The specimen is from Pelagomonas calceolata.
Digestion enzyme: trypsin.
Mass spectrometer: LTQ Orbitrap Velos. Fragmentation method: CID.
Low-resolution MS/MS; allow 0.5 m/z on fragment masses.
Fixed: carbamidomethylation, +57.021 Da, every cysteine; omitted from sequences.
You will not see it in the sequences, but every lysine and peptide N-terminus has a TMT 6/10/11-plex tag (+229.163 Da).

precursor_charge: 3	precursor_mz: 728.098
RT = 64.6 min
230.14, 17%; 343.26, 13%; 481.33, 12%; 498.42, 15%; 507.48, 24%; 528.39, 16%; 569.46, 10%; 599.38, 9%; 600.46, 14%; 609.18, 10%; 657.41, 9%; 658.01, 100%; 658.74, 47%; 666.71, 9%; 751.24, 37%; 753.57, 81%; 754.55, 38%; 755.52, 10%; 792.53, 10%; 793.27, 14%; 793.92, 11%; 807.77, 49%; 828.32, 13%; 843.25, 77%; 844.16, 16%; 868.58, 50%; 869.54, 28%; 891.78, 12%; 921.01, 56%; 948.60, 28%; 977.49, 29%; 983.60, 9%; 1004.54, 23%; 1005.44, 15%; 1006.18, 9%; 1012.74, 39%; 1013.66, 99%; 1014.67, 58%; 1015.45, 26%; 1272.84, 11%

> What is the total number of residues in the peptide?
The peptide has 16 residues.

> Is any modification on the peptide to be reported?
Nope.

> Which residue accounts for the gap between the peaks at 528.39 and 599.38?
The spacing comes out at 70.99. That corresponds to alanine (A), residue mass 71.04.

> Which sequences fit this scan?
LGQAGKWDDALAPLLR (prob. 99%)

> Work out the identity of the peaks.
343.26 b1 | 481.33 y4-17 | 498.42 y4 | 507.48 b6(2+) | 528.39 b3 | 569.46 y5 | 599.38 b4 | 600.46 b7(2+) | 658.01 b8(2+) | 751.24 b10(2+) | 753.57 y7 | 754.55 y7+i | 792.53 y12(2+) | 807.77 b11(2+) | 828.32 y13(2+) | 843.25 b12(2+) | 868.58 y8 | 869.54 y8+i | 891.78 b13(2+) | 921.01 y15(2+) | 983.60 y9 | 1004.54 b15(2+) | 1013.66 b6 | 1014.67 b6+i

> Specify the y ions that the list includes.
y4, y5, y7, y8, y9, y12, y13 and y15.

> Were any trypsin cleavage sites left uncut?
1 in total, after K6.

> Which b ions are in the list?
b1, b3, b4, b6, b7, b8, b10, b11, b12, b13 and b15.

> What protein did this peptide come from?
Tetratricopeptide repeat protein (PECAL_3P09880, A0A8J2WYH1), residues 118 to 133.